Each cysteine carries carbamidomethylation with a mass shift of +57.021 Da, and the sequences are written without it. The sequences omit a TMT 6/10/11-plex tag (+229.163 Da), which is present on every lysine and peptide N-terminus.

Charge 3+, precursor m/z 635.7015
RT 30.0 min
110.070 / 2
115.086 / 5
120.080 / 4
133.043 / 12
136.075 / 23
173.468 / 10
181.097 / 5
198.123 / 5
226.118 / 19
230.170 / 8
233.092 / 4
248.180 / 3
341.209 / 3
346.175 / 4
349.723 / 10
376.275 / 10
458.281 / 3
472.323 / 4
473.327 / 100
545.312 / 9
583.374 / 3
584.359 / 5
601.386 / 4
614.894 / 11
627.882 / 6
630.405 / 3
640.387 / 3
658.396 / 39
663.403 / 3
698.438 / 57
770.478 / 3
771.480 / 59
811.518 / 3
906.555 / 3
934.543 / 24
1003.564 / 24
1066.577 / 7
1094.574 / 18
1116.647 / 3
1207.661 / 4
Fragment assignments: y1 at 376.275, y2 at 473.327, y3 at 601.386, y4 at 698.438, y4^2 at 349.723, y5 at 811.518, b2 at 458.281, b3 at 545.312, b4 at 658.396, b5 at 771.480, b6 at 934.543, b7 at 1094.574, b8 at 1207.661, y3-H2O at 583.374, y3-NH3 at 584.359, y4-NH3^2 at 341.209, b4-H2O at 640.387, a4 at 630.405, a7 at 1066.577, PQ-CO internal at 198.123, PQ internal at 226.118, imm. C(cam) at 133.043, imm. Y at 136.075, tag ion at 230.170
Candidate peptides:
#1 EVSLLYCLPQPK	high
Molecular formula: C82[13C]8H147N17[15N]2O23S
Calculated monoisotopic mass: 1904.0847 Da
Mass error: -1.1 ppm
Matched intensity: 82%
Bond coverage: 10 of 11
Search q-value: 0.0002
Precursor neutral mass: 1904.083 Da
Order not shown by the fragments: E1-V2

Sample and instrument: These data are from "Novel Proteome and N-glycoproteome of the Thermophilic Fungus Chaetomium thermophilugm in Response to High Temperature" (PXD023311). Organism of origin: Thermochaetoides thermophila. Experimental condition: strain: CGMCC 3.17990; material: mycelium; medium: CCM medium; time: 3 days growth; temperature: 30, 50 and 55 °C mixed in one TMT set; fraction: 9. The sample was digested using trypsin. The instrument in this experiment was Q Exactive Plus; ions were fragmented by HCD.